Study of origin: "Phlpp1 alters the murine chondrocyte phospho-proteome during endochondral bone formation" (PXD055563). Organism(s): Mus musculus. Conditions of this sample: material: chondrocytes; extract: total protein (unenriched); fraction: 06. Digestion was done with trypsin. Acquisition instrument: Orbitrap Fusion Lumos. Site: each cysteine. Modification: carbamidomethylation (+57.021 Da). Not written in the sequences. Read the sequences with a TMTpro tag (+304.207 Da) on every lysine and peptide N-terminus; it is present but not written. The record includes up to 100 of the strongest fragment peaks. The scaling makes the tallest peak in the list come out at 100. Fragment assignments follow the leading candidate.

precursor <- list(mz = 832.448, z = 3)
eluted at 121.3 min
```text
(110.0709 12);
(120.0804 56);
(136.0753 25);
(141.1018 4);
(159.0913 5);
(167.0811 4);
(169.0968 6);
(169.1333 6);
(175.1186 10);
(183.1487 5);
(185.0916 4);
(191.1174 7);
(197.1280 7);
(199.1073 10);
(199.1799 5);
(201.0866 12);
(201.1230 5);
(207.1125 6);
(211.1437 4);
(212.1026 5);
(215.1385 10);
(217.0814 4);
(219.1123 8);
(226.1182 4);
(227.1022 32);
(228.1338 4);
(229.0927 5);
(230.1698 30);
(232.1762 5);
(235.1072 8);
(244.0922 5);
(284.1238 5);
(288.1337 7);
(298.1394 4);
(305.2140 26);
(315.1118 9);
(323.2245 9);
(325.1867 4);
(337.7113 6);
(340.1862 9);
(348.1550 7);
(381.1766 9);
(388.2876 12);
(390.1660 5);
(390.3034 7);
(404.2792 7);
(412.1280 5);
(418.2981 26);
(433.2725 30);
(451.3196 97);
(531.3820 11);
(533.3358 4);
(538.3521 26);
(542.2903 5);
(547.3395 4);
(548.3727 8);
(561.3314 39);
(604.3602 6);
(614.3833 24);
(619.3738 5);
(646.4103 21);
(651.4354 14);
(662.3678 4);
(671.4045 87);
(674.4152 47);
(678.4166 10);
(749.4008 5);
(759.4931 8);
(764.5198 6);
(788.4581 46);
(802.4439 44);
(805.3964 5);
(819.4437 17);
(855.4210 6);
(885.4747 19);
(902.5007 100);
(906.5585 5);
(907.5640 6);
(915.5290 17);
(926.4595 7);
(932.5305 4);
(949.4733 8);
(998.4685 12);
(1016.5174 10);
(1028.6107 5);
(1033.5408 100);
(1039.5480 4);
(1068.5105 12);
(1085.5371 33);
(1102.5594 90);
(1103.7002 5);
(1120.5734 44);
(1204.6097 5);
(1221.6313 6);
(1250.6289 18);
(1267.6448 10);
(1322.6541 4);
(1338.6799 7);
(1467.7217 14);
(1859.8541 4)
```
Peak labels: 451.3196: y1+, 614.3833: y2+, 671.4045: y3+, 802.4439: y4+, 915.5290: y5+, 1028.6107: y6+, 433.2725: b1+, 561.3314: b2+, 674.4152: b3+, 788.4581: b4+, 902.5007: b5+, 1033.5408: b6+, 1120.5734: b7+, 1267.6448: b8+, 1338.6799: b9+, 1467.7217: b10+, 885.4747: b5-NH3+, 1016.5174: b6-NH3+, 1102.5594: b7-H2O+, 533.3358: a2+, 191.1174: FA-CO internal, 201.0866: AE internal, 207.1125: SF-CO internal, 219.1123: FA internal, 228.1338: LN internal, 229.0927: NN internal, 235.1072: SF internal, 348.1550: FAE internal, 120.0804: immonium F, 136.0753: immonium Y, 305.2140: intact tag
Possible identities:
1) QQLNNMSFAEIIMGYK (near certain, 99%)
PTMs: only the fixed ones
Chemical formula: C99[13C]14H181N23[15N]4O31S2
Calculated monoisotopic mass: 2494.3209 Da
Share of listed intensity explained: 62%
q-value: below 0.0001
From protein: Signal transducer and activator of transcription 3 (Stat3, P42227)
Taxon: Mus musculus
Measured neutral mass: 2494.322 Da
Stretches of unproven order: none